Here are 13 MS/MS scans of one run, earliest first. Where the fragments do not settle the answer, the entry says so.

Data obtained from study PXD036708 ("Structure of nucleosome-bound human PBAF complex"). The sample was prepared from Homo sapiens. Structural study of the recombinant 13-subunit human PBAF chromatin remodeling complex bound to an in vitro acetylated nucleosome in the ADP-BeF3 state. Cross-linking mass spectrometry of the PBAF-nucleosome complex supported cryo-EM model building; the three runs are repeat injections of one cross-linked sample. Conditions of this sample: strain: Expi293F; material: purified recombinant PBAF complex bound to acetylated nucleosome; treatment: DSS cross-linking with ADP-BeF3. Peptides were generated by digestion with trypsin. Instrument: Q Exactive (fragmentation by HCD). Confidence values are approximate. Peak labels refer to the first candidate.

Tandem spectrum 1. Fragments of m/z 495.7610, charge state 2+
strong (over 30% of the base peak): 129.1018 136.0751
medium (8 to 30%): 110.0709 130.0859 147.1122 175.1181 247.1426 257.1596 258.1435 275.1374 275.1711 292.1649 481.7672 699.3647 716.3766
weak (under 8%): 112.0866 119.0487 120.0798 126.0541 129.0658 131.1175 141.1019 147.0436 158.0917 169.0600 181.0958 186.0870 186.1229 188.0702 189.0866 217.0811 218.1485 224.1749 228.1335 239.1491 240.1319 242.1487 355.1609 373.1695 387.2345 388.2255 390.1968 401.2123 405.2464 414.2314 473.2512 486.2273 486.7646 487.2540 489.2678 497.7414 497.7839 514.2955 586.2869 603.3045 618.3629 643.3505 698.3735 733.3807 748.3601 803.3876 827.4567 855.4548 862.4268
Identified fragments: y1 +K at 147.1122; y2 +Q at 275.1711; y3 +D at 390.1968; y4 +V at 489.2678; y5 +N[Ammonia-loss] at 586.2869; y6 +L at 699.3647; y7 +K at 827.4567; y7++ at 414.2314; b2 +YK at 292.1649; b3 +L at 405.2464; y1-H2O at 129.1018; y1-NH3 at 130.0859; y2-H2O at 257.1596; y2-NH3 at 258.1435; y3-NH3 at 373.1695; b2-NH3 at 275.1374; b3-H2O at 387.2345; b3-NH3 at 388.2255; p-H2O++ at 486.7646; p-NH3++ at 487.2540; Imm-Y at 136.0751
Best match: YKLN[Ammonia-loss]VDQK
Estimated probability: 40%
Measured neutral mass: 989.507 Da

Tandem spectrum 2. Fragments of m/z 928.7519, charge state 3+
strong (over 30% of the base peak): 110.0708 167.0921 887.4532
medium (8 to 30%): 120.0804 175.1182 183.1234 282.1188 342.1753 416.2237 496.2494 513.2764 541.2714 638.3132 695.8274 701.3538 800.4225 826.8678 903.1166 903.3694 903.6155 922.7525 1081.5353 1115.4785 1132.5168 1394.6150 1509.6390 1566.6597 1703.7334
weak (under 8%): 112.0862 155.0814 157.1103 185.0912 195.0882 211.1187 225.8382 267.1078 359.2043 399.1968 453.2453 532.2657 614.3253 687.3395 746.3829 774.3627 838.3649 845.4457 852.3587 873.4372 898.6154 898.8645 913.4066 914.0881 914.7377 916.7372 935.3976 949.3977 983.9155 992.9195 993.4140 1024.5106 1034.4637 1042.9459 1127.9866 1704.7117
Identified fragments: y1 +R at 175.1182; y3 +PS at 359.2043; y6 +TPG at 614.3253; y7 +S at 701.3538; y8 +V at 800.4225; y9 +S at 887.4532; y10 +H[Carbamidomethyl] at 1081.5353; y10++ at 541.2714; y12++ +GH at 638.3132; y13++ +D at 695.8274; y15++ +FD at 826.8678; b4 at 416.2237; b5 +P at 513.2764; b7 +SS at 687.3395; b8 +S at 774.3627; b9 +V at 873.4372; b12 +SGD at 1132.5168; b14 +FD at 1394.6150; b15 +D at 1509.6390; b16 +G at 1566.6597; b17 +H at 1703.7334; b17++ at 852.3587; b18++ +H[Carbamidomethyl] at 949.3977; b19++ +S at 992.9195; y3-NH3 at 342.1753; y10-H2O++ at 532.2657; b2-NH3 at 211.1187; b4-NH3 at 399.1968; b5-NH3 at 496.2494; b19-H2O++ at 983.9155; b22-NH3++ at 1127.9866; a9 at 845.4457; p-H2O+++ at 922.7525; int. PG at 155.0814; int. GH-CO at 167.0921; int. SP at 185.0912; int. GH at 195.0882; int. H[Carbamidomethyl]S at 282.1188; Imm-H at 110.0708; Imm-R-NH3 at 112.0862; Imm-F at 120.0804; b19++ 13C at 993.4140
Best match: RATSPSSSVSGDFDDGHH[Carbamidomethyl]SVSTPGPSR
Estimated probability: 90%
Theoretical neutral mass: 2783.2495 Da
Bond coverage: 16 of 26
Protein match: Protein polybromo-1 (PBRM1, Q86U86)
Taxon: Homo sapiens
Measured neutral mass: 2783.234 Da

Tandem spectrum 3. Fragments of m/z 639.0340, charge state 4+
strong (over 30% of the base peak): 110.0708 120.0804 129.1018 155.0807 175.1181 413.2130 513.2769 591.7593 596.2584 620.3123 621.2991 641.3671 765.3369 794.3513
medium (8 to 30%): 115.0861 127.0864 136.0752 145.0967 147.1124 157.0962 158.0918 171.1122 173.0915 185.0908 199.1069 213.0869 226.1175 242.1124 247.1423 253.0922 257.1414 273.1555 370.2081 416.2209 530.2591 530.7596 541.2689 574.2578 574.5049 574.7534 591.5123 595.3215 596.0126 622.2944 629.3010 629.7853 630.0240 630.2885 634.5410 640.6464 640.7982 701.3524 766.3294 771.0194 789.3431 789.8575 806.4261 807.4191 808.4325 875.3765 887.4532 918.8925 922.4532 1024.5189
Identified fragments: y1 +R at 175.1181; y4 +GPS at 416.2209; y5 +P at 513.2769; y5++ at 257.1414; y7 +ST at 701.3524; y9 +SV at 887.4532; y10 +H at 1024.5189; y15++ at 789.3431; y17++ +GD at 875.3765; y18++ +S at 918.8925; y23+++ at 765.3369; y23++++ at 574.2578; y24+++ +S at 794.3513; y24++++ at 596.0126; b2 +AT at 173.0915; y1-NH3 at 158.0918; b2-H2O at 155.0807; b3-H2O at 242.1124; a2 at 145.0967; Imm-H at 110.0708; Imm-F at 120.0804; y23++++ 13C at 574.5049; y23++++ 13C2 at 574.7534; y24++++ 13C at 596.2584
Best match: ATSPSSSVSGDFDD[Dehydrated]GHHSVSTPGPSR
Estimated probability: 15%
Not ruled out: ATSPSSSVSGDFD[Dehydrated]DGHHSVSTPGPSR [15%]; ATSPSSSVSGD[Dehydrated]FDDGHHSVSTPGPSR [5%]
Measured neutral mass: 2552.107 Da

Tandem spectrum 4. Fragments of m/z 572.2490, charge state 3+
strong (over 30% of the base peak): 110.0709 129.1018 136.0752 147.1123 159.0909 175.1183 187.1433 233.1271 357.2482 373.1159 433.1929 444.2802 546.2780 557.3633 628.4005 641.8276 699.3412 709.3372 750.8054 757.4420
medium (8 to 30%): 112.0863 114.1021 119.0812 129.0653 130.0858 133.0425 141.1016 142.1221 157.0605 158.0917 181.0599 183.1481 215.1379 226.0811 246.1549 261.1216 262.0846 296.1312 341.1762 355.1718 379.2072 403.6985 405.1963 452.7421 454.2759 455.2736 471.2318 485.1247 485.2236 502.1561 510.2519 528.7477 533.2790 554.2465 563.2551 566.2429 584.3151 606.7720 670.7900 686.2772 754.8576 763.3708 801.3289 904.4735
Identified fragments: y1 +R at 175.1183; y3 +FG at 379.2072; y4 +M at 510.2519; y10++ at 670.7900; y11++ +C[Carbamidomethyl] at 750.8054; y12++ +T at 801.3289; b2 +LT at 215.1379; y1-NH3 at 158.0917; y6-H2O++ at 403.6985; a2 at 187.1433; p-H2O+++ at 566.2429; Imm-R-NH3 at 112.0863; Imm-C(cam) at 133.0425
Best match: LTC[Carbamidomethyl]EEEEEK[Carbamidomethyl]MFGR
Estimated probability: 35%
Not ruled out: LTC[Carbamidomethyl]EEEEE[Carbamidomethyl]KMFGR [10%]; LTC[Carbamidomethyl]EEEE[Carbamidomethyl]EKMFGR [10%]; LTC[Carbamidomethyl]EEE[Carbamidomethyl]EEKMFGR [5%]
Measured neutral mass: 1713.725 Da

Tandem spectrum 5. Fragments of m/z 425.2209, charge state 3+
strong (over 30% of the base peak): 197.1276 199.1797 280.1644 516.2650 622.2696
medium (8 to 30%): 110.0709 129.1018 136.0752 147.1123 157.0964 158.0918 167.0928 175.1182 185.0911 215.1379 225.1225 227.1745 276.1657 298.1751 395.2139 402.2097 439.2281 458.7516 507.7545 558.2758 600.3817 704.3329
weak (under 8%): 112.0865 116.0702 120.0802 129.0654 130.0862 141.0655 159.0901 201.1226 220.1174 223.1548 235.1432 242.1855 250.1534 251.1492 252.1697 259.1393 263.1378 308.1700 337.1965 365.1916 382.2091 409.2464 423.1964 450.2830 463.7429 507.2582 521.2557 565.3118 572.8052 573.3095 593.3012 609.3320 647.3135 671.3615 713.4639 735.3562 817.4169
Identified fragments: y1 +R at 175.1182; y2 +T at 276.1657; y3 +Y at 439.2281; y3++ at 220.1174; y5 +GL at 609.3320; y6++ +H[Carbamidomethyl] at 402.2097; y7++ +L at 458.7516; y8++ +D at 516.2650; y9++ +L at 572.8052; y9+++ at 382.2091; y1-NH3 at 158.0918; y2-NH3 at 259.1393; y8-H2O++ at 507.2582; y8-NH3++ at 507.7545; b2-H2O at 225.1225; b5-H2O at 647.3135; b6-H2O at 704.3329; b7-H2O at 817.4169; a2 at 215.1379; int. LH[Carbamidomethyl] at 308.1700; int. LH[Carbamidomethyl]G at 365.1916; int. DLH[Carbamidomethyl] at 423.1964; Imm-H at 110.0709; Imm-R-NH3 at 112.0865; Imm-Y at 136.0752; y9++ 13C at 573.3095
Best match: ELDLH[Carbamidomethyl]GLYTR
Estimated probability: 75%
Measured neutral mass: 1272.641 Da

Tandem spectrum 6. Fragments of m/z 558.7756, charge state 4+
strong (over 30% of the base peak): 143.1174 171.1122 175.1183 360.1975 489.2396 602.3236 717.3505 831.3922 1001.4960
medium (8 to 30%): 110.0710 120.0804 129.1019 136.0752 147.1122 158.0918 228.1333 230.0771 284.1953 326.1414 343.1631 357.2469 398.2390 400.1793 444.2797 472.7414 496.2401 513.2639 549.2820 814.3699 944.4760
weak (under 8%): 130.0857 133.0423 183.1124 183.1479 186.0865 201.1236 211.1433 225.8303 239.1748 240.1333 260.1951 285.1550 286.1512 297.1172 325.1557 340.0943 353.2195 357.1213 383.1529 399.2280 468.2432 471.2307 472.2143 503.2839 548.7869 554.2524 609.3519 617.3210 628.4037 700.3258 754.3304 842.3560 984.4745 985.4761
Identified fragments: no ion series assigned
Best match: no peptide assigned
Measured neutral mass: 2231.073 Da

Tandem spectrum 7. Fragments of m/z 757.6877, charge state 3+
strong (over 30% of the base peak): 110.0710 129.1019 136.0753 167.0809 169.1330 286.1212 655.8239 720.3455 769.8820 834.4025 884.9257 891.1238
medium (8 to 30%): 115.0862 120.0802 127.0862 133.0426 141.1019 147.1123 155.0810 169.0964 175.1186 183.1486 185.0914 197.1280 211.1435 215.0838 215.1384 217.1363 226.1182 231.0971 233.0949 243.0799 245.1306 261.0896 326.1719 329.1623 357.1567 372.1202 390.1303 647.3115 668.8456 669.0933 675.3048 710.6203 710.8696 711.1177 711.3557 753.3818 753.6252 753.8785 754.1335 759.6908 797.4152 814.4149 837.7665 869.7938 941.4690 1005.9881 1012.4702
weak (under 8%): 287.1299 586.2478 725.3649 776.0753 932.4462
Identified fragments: y1 +R at 175.1186; y6 at 675.3048; y12++ at 655.8239; y13++ +E at 720.3455; y14++ +V at 769.8820; y15++ +E at 834.4025; y16++ +T at 884.9257; y17++ +I at 941.4690; y18++ +E at 1005.9881; b2 +EM at 261.0896; b3 +E at 390.1303; y12-NH3++ at 647.3115; b2-H2O at 243.0799; b3-H2O at 372.1202; b5-H2O at 586.2478; a2 at 233.0949; int. VEP at 326.1719
Best match: EMEITEVEPPGRLDSSTQD[Dehydrated]R
Estimated probability: 10%
Not ruled out: EMEITEVEPPGRLDSST[Dehydrated]QDR [10%]; EMEITEVEPPGRLDS[Dehydrated]STQDR [10%]; EMEITEVEPPGRLDSS[Dehydrated]TQDR [10%]
Measured neutral mass: 2270.041 Da

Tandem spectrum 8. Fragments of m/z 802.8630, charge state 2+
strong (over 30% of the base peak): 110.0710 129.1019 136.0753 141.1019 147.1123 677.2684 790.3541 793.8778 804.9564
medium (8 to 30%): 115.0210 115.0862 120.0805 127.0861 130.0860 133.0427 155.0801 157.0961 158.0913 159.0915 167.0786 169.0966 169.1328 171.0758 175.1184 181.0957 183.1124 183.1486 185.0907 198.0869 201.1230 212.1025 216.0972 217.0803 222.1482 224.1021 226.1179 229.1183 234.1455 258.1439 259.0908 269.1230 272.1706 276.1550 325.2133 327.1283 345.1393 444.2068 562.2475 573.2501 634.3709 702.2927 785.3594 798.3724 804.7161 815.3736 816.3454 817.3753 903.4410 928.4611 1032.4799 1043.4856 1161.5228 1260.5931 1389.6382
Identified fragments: y1 +K at 147.1123; y2 +E at 276.1550; y5 +GND at 562.2475; y6 +D at 677.2684; y7 +L at 790.3541; y8 +I at 903.4410; y9 +E at 1032.4799; y10 +E at 1161.5228; y11 +V at 1260.5931; y12 +E at 1389.6382; b2 +[Carbamidomethyl]-AS at 216.0972; b3 +E at 345.1393; b4 +V at 444.2068; b5 +E at 573.2501; b6 +E at 702.2927; b7 +I at 815.3736; b8 +L at 928.4611; b9 +D at 1043.4856; y1-H2O at 129.1019; y1-NH3 at 130.0860; y2-H2O at 258.1439; b2-H2O at 198.0869; b3-H2O at 327.1283
Best match: [Carbamidomethyl]-ASEVEEILDGNDEK
Estimated probability: 70%
Measured neutral mass: 1603.711 Da

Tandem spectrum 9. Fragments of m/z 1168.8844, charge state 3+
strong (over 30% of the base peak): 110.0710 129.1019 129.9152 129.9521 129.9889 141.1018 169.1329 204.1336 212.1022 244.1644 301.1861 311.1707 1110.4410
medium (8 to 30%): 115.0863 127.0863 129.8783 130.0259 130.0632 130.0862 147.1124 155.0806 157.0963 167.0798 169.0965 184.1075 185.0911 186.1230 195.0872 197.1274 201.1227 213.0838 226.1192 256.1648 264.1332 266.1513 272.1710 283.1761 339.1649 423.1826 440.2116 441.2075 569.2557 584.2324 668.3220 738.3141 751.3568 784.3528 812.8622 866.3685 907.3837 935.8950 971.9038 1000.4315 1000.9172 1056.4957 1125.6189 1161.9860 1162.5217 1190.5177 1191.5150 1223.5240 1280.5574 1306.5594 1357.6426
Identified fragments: y1 +K at 147.1124; y2 +P at 244.1644; y10 at 1125.6189; b2 +GH at 195.0872; b6 at 738.3141; b7 +Q at 866.3685; b9 +ED at 1110.4410; b10 +L at 1223.5240; b13++ +TK[Carbamidomethyl]D at 812.8622; b15++ +MD at 935.8950; b20++ at 1190.5177; y1-H2O at 129.1019; y1-NH3 at 130.0862; b11-H2O at 1306.5594; int. VPN at 311.1707; int. PNVE at 440.2116; int. PNVEE at 569.2557; int. PNVEEV at 668.3220; Imm-H at 110.0710
Best match: GHREEEQEDLTK[Carbamidomethyl]DMDEPSPVPNVEEVTLPK
Estimated probability: 20%
Not ruled out: GHREEEQEDLTKDM[Carbamidomethyl]DEPSPVPNVEEVTLPK [5%]
Measured neutral mass: 3503.631 Da

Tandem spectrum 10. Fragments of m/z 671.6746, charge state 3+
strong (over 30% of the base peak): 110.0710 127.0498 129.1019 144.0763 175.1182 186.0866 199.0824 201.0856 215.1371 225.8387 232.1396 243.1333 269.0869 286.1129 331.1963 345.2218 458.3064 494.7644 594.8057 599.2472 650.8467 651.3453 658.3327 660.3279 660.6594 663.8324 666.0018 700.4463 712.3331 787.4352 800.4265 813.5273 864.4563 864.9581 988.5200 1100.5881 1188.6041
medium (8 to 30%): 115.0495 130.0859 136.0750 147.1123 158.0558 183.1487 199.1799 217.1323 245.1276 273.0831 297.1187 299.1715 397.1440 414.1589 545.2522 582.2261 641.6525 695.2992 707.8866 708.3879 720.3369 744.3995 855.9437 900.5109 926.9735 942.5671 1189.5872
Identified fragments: no ion series assigned
Best match: unidentified
Measured neutral mass: 2012.002 Da

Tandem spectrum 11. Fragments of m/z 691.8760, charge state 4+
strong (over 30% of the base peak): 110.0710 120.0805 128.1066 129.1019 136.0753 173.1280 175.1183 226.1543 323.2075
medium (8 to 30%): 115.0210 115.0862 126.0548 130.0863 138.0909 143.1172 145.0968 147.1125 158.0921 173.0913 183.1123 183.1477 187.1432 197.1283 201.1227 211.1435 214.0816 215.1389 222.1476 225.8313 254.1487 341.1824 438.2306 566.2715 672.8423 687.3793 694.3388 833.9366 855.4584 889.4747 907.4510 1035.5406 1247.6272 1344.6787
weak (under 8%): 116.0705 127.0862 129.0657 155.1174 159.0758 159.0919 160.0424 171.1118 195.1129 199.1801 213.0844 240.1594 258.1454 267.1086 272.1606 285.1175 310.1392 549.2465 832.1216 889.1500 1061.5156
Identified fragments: y1 +R at 175.1183; y4 +PYM at 566.2715; y7 +PLM at 907.4510; y8 +K at 1035.5406; y10 +PD at 1247.6272; y11 +P at 1344.6787; y11++ at 672.8423; y14++ +PPK at 833.9366; y23+++ at 855.4584; y24+++ +T at 889.1500; b2 +VT at 201.1227; b3 +A at 272.1606; y1-NH3 at 158.0921; y4-NH3 at 549.2465; b2-H2O at 183.1123; b3-H2O at 254.1487; b4-H2O at 341.1824; a2 at 173.1280; p-H2O++++ at 687.3793; int. SGI at 258.1454; int. PPD at 310.1392; int. PPK at 323.2075; int. KPPD at 438.2306; Imm-Y at 136.0753
Best match: VTASSGITIPK[Carbamyl]PPKPPDKPLMPYMR
Estimated probability: 20%
Not ruled out: VTASSGITIPKPPK[Carbamyl]PPDKPLMPYMR [10%]
Measured neutral mass: 2763.475 Da

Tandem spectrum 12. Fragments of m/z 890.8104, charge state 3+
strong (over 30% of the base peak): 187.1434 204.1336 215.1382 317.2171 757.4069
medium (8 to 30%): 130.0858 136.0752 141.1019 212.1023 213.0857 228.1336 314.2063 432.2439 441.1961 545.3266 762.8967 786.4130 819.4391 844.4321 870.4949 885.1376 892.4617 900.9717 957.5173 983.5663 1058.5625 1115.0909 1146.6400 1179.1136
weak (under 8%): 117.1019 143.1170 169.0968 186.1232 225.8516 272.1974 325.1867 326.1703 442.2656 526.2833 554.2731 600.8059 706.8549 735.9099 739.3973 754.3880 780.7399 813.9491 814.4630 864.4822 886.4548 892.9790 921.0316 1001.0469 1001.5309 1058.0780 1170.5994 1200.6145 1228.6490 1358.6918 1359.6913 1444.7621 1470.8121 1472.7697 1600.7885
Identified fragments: no ion series assigned
Best match: no peptide assigned
Measured neutral mass: 2669.409 Da

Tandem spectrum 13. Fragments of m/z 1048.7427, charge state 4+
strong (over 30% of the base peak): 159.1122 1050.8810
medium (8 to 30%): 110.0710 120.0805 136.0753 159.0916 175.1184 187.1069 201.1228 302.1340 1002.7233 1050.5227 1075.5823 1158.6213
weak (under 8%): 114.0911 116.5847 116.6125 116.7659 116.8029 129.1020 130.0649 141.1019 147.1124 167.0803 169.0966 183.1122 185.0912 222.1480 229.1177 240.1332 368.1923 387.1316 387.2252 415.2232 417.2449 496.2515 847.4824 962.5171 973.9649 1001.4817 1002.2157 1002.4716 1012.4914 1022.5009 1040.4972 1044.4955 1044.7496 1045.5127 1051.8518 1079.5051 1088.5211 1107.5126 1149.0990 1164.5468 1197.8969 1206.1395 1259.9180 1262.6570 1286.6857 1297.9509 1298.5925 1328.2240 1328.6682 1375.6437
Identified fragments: y1 +R at 175.1184; y3 +IE at 417.2449; y10 at 1375.6437; y17++ at 1107.5126; y26+++ at 1088.5211; y29+++ +DNV at 1197.8969; y31+++ +GE at 1259.9180; y33++++ +DL at 1002.2157; b2 +SV at 187.1069; b3 +D at 302.1340; b4 +L at 415.2232; b2-H2O at 169.0966; a2 at 159.1122; a4 at 387.2252; p-NH3++++ at 1044.4955; Imm-H at 110.0710; Imm-F at 120.0805; Imm-Y at 136.0753; Imm-W at 159.0916; y33++++ 13C at 1002.4716; y33++++ 13C2 at 1002.7233; p-NH3++++ 13C at 1044.7496
Best match: SVDLGEDNVTEQTNHIIIPSYASWFDYNC[Carbamidomethyl]IH[Carbamidomethyl]VIER
Estimated probability: 30%
Not ruled out: SVDLGEDNVTEQTNHIIIPSYASWFD[Carbamidomethyl]YNC[Carbamidomethyl]IHVIER [5%]
Measured neutral mass: 4190.942 Da